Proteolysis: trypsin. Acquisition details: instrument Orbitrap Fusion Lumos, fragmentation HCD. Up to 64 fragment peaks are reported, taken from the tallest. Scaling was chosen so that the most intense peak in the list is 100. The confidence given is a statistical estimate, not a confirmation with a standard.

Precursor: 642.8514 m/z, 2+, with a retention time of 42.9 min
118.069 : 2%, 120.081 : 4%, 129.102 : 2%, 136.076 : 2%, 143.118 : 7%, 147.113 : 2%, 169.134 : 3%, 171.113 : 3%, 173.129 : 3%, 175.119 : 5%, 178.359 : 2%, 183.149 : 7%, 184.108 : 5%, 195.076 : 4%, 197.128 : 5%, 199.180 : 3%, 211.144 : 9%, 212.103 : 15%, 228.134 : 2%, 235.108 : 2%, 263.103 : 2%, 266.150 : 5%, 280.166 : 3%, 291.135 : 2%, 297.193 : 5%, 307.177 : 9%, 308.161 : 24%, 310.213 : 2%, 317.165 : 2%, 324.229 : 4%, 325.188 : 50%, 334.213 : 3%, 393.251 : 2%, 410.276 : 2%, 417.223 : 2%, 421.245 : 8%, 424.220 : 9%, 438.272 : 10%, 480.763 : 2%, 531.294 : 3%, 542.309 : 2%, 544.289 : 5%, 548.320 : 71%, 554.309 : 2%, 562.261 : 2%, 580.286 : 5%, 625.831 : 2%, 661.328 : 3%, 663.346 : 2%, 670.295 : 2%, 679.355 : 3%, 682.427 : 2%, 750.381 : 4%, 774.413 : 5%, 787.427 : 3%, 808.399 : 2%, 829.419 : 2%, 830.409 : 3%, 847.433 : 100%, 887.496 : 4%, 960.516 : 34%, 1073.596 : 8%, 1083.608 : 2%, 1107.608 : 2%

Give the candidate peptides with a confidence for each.
NPILPSDPYLR - almost certain, 99%

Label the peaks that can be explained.
Imm-Y at 136.076, y1 at 175.119, int PI-CO at 183.149, a2 at 184.108, b2-NH3 at 195.076, int PI at 211.144, b2 at 212.103, a3 at 297.193, b3-H2O at 307.177, b3-NH3 at 308.161, int PIL at 324.229, b3 at 325.188, a4 at 410.276, b4-NH3 at 421.245, y7++ at 424.220, b4 at 438.272, y8++ at 480.763, y4-NH3 at 531.294, y4 at 548.320, y5 at 663.346, y6 at 750.381, y7-H2O at 829.419, y7-NH3 at 830.409, y7 at 847.433, y8 at 960.516, y9 at 1073.596
Likely co-fragmented peptide: DHGVNFFDNAEVYANGR, 3+, precursor 642.29. Ions: y4 at 417.223, y5 at 580.286, b6 at 670.295, y6 at 679.355, y7 at 808.399